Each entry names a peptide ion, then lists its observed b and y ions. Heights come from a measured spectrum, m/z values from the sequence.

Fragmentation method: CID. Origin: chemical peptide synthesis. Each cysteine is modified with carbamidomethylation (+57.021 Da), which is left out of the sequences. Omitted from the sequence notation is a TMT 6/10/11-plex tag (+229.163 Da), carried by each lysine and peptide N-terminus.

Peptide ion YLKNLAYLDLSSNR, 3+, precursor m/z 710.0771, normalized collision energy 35
BEGIN PEAKS
376.194, 2.0 y3;
393.234, 4.0 b1;
432.291, 5.0 b3²⁺;
463.226, 3.0 y4;
489.313, 18.0 b4²⁺;
506.318, 3.0 b2;
545.855, 27.0 b5²⁺;
576.310, 45.0 y5;
581.373, 27.0 b6²⁺;
662.905, 29.0 b7²⁺;
691.337, 9.0 y6;
719.447, 8.0 b8²⁺;
776.961, 100.0 b9²⁺;
804.421, 8.0 y7;
811.957, 6.0 y12²⁺;
833.503, 7.0 b10²⁺;
863.576, 1.0 b3;
868.499, 8.0 y13²⁺;
877.019, 6.0 b11²⁺;
920.535, 2.0 b12²⁺;
967.484, 12.0 y8;
977.618, 13.0 b4;
1038.521, 11.0 y9;
1151.605, 1.0 y10;
1161.740, 2.0 b6;
1265.648, 2.0 y11
END PEAKS

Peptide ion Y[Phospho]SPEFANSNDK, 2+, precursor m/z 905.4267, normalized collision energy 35
BEGIN PEAKS
376.276, 100.0 y1;
473.200, 33.0 b1;
491.303, 10.0 y2;
560.232, 32.0 b2;
577.288, 2.0 y8²⁺;
605.346, 11.0 y3;
625.814, 1.0 y9²⁺;
669.330, 4.0 y10²⁺;
692.378, 22.0 y4;
786.327, 52.0 b4;
806.421, 20.0 y5;
877.458, 27.0 y6;
933.396, 13.0 b5;
1004.433, 21.0 b6;
1024.526, 29.0 y7;
1118.476, 14.0 b7;
1153.569, 3.0 y8;
1205.508, 8.0 b8;
1250.621, 20.0 y9;
1319.551, 4.0 b9;
1337.653, 20.0 y10;
1434.578, 30.0 b10
END PEAKS

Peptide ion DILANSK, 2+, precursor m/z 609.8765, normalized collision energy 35
BEGIN PEAKS
345.197, 96.0 b1;
376.276, 36.0 y1;
437.782, 1.0 y6²⁺;
458.281, 70.0 b2;
463.308, 37.0 y2;
571.365, 87.0 b3;
577.351, 84.0 y3;
642.402, 46.0 b4;
648.388, 100.0 y4;
756.445, 28.0 b5;
761.472, 99.0 y5;
843.477, 21.0 b6;
874.556, 67.0 y6
END PEAKS